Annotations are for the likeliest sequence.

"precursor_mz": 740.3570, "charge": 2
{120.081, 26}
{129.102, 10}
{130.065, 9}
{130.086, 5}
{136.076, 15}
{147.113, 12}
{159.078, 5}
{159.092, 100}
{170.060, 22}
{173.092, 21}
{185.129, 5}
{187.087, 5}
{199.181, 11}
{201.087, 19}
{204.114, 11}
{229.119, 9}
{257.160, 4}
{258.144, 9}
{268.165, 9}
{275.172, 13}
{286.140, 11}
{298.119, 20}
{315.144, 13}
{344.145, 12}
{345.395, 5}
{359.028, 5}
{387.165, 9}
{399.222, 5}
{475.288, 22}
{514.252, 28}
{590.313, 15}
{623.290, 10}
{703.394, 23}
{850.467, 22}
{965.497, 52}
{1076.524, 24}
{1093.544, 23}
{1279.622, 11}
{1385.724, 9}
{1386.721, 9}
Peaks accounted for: [(147.113, "y1 +K"), (275.172, "y2 +Q"), (475.288, "y4 +SL"), (590.313, "y5 +D"), (703.394, "y6 +L"), (850.467, "y7 +F"), (965.497, "y8 +D"), (1093.544, "y9 +Q"), (1279.622, "y10 +W"), (201.087, "b2 +AE"), (387.165, "b3 +W"), (129.102, "y1-H2O"), (130.086, "y1-NH3"), (257.160, "y2-H2O"), (258.144, "y2-NH3"), (1076.524, "y9-NH3"), (173.092, "a2"), (229.119, "int LD"), (315.144, "int WQ"), (120.081, "imm. F"), (159.092, "imm. W")]
Likeliest peptide: AEWQDFLDSLQK (99%)
Formula: C67H98N16O22
Calculated monoisotopic mass: 1478.7042 Da
Error: -3.2 ppm
Share of listed intensity explained: 68%
Organism: Homo sapiens
Order not shown by the fragments: A1-E2, S9-L10

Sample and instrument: The biological source of the sample is Homo sapiens. Sample conditions: run type: fraction series; strain: Hep3B; material: cells; health: hepatocellular carcinoma; method: Q Exactive, data-dependent LC-MS/MS; fraction: fraction 11. Fragmentation by HCD.